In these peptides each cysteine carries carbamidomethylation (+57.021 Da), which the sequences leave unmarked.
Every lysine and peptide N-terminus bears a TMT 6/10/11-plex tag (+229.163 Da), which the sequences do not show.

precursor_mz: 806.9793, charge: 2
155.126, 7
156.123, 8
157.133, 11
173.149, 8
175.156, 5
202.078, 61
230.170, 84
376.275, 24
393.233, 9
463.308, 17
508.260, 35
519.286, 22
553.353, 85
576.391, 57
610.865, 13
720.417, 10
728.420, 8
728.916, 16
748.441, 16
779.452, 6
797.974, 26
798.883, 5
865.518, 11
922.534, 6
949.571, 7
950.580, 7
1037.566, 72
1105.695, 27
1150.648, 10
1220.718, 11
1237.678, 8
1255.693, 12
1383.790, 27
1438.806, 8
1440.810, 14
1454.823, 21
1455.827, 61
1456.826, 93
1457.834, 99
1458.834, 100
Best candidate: YDKGDISK [secure]
Molecular formula: C64[13C]12H124N13[15N]3O21
Error: -0.0 ppm
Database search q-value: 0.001
Precursor neutral mass: 1611.944 Da
Residues whose order the peaks leave open: none
Fragment assignments: cleaved tag = 230.170 | y1 = 376.275 | b1 = 393.233 | y2 = 463.308 | b2 = 508.260 | b5++ = 519.286 | y6++ = 553.353 | y3 = 576.391 | y7++ = 610.865 | y5 = 748.441 | p-H2O++ = 797.974 | b3 = 865.518 | b4 = 922.534 | b5 = 1037.566 | y6 = 1105.695 | b6 = 1150.648 | y7 = 1220.718 | b7 = 1237.678

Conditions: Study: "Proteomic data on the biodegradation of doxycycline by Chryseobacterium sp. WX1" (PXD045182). This one is from Chryseobacterium sp. P567. Sample details: strain: WX1; material: cells; time: 24 h; medium: doxycycline degradation medium. Proteins were digested with trypsin. Acquired on Orbitrap Exploris 480 with HCD.